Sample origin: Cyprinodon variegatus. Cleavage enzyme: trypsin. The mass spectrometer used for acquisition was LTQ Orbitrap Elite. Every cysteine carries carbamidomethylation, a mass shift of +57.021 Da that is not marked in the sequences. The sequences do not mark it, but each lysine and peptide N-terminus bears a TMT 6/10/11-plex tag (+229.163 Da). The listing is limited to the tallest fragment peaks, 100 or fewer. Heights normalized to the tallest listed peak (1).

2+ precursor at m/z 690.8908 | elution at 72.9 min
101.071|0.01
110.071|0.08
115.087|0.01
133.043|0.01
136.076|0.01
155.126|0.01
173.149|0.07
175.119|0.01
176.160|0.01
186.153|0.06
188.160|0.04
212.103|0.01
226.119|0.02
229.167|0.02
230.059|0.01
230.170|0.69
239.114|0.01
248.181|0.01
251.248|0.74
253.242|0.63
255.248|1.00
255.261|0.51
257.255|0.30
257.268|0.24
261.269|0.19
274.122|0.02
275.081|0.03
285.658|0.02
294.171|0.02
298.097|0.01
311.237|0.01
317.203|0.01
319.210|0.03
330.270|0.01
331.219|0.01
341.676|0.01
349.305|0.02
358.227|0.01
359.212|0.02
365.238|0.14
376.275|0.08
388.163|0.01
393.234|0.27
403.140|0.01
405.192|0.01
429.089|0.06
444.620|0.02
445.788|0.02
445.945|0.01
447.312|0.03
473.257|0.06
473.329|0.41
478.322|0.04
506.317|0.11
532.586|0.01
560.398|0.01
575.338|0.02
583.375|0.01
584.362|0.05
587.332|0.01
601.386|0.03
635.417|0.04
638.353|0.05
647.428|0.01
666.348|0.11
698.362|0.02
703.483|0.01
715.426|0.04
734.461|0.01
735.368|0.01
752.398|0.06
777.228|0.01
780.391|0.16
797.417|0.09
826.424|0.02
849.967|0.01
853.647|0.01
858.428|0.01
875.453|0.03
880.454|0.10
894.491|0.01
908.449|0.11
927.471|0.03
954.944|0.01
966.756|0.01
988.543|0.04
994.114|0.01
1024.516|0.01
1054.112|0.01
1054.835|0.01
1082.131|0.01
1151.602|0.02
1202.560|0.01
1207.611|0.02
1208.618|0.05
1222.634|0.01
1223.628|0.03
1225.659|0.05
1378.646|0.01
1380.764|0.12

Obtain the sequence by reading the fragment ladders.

Taking the precursor at m/z 690.8908 with its charge of 2+, we get a neutral mass of 1379.767 Da.

y ladder, read from the C-terminal end, beginning with water plus a proton (19.018):
y1 376.275: +357.257 = K(+229.16)
y2 473.329: +97.054 = P
y3 601.386: +128.057 = Q
y4 715.426: +114.040 = N
y5 875.453: +160.027 = C(+57.02)
y6 988.543: +113.090 = L/I
The gap from the last y ion to the whole peptide (MH+) is 392.23, which corresponds to Y with the terminal +229.16

b series, N-terminal end first, starting from the mass of a proton (1.007):
b1 393.234: +392.227 = Y with the terminal +229.16
b2 506.317: +113.083 = L/I
b3 666.348: +160.031 = C(+57.02)
b4 780.391: +114.043 = N
b5 908.449: +128.058 = Q
Step from the final b ion to the whole peptide (MH+ - H2O): 454.31 = possibly K(+229.16) + P

The peptide YLCNQPK is the match, with a theoretical mass of 1379.764 Da. The mass differences alone cannot distinguish L from I.

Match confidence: almost certain
Fragment matches:
101.071: imm(Q)
133.043: imm(C(cam))
136.076: imm(Y)
230.170: intact tag
365.238: a1
376.275: y1
388.163: internal LCN
393.234: b1
403.140: internal CNQ
473.329: y2
478.322: a2
506.317: b2
583.375: y3-H2O
584.362: y3-NH3
601.386: y3
638.353: a3
666.348: b3
715.426: y4
752.398: a4
780.391: b4
858.428: y5-NH3
875.453: y5
880.454: a5
908.449: b5
988.543: y6
1380.764: p